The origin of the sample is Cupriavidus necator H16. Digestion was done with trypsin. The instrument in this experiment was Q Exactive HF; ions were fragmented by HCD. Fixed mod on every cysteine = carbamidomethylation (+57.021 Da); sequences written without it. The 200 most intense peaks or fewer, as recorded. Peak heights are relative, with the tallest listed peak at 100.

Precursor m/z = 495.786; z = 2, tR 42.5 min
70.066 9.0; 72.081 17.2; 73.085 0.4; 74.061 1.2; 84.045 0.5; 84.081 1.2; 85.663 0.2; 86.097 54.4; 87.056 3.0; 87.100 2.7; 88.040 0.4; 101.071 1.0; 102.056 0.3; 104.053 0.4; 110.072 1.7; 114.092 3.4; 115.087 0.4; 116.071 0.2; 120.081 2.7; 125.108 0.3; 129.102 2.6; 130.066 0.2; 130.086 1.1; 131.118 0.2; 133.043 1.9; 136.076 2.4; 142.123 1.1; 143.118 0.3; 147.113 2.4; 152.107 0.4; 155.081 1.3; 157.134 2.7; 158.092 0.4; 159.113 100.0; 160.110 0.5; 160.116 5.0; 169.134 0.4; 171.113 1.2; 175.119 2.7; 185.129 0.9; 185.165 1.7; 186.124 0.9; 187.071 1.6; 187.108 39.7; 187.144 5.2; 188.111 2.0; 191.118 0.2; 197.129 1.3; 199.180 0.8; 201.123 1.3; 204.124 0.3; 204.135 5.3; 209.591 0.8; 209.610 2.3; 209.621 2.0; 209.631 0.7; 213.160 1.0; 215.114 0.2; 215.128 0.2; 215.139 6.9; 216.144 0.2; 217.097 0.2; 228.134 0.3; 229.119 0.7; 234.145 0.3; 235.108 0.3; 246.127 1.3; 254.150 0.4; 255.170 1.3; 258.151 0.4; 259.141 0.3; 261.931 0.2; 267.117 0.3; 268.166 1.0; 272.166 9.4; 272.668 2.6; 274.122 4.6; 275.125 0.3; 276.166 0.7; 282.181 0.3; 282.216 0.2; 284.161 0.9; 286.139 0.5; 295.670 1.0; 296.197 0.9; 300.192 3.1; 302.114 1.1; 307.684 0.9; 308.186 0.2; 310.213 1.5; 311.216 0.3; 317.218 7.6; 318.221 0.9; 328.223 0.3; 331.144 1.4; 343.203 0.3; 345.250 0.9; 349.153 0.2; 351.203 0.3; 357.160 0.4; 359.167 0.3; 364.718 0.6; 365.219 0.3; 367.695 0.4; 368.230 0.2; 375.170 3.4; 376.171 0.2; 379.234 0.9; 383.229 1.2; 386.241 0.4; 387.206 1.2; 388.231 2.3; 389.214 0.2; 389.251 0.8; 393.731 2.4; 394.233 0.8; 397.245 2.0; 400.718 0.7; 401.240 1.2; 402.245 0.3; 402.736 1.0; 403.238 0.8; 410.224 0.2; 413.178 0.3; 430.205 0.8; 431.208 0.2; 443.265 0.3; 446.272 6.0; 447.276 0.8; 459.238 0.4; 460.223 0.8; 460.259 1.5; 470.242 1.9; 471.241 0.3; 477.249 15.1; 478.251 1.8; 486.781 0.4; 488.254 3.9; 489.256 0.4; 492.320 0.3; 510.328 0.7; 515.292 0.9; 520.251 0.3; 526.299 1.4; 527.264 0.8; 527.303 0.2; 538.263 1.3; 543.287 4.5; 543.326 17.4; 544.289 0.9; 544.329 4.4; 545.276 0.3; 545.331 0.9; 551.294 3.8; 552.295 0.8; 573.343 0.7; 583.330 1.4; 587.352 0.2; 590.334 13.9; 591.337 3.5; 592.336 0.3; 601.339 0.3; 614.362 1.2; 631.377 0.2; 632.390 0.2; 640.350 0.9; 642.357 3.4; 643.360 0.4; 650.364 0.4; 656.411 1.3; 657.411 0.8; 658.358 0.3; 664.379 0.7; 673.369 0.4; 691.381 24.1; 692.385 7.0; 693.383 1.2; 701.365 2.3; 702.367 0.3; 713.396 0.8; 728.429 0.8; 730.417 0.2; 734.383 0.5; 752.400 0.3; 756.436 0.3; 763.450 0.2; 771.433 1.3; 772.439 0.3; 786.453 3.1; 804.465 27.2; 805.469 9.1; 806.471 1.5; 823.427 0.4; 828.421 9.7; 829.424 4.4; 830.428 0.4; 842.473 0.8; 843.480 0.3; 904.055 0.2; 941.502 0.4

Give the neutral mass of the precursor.
That works out to 989.557 Da: (m/z − 1.00728) × 2.

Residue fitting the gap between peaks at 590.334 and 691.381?
Subtraction gives 101.047, which matches the residue mass of threonine (T) (101.048).

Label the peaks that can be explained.
147.113 y1
204.135 y2
317.218 y3
477.249 y4
590.334 y5
295.670 y5 2+
691.381 y6
804.465 y7
402.736 y7 2+
187.108 b2
300.192 b3
401.240 b4
129.102 y1-H2O
130.086 y1-NH3
186.124 y2-H2O
459.238 y4-H2O
460.223 y4-NH3
673.369 y6-H2O
786.453 y7-H2O
393.731 y7-H2O 2+
443.265 y8-H2O 2+
282.181 b3-H2O
383.229 b4-H2O
159.113 a2
486.781 p-H2O 2+
143.118 int. LG-CO
171.113 int. LG
185.165 int. VL-CO
187.144 int. LT-CO
197.129 int. LT-H2O
213.160 int. VL
215.139 int. LT
246.127 int. IC-CO
274.122 int. IC
310.213 int. LTI-H2O
328.223 int. LTI
331.144 int. CLG
357.160 int. TIC-H2O
375.170 int. TIC
387.206 int. ICL
488.254 int. LTIC
72.081 immonium V
74.061 immonium T
84.081 immonium K-NH3
86.097 immonium L/I
133.043 immonium C(cam)
73.085 immonium V isotope
87.100 immonium L/I isotope
160.116 a2 isotope
188.111 b2 isotope
216.144 int. LT isotope
275.125 int. IC isotope
311.216 int. LTI-H2O isotope
318.221 y3 isotope
376.171 int. TIC isotope
394.233 y7-H2O 2+ isotope
402.245 b4 isotope
403.238 y7 2+ isotope
478.251 y4 isotope
489.256 int. LTIC isotope
591.337 y5 isotope
592.336 y5 2nd isotope
692.385 y6 isotope
693.383 y6 2nd isotope
805.469 y7 isotope
806.471 y7 2nd isotope

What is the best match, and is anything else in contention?
SVLTICLGK (almost certain, 99%)
Likely interfering peptide: HTEIGLTAIYGVGR [z=3] - y1 175.119, y4 388.231, b5 538.263, y5 551.294, y6 664.379, b8 823.427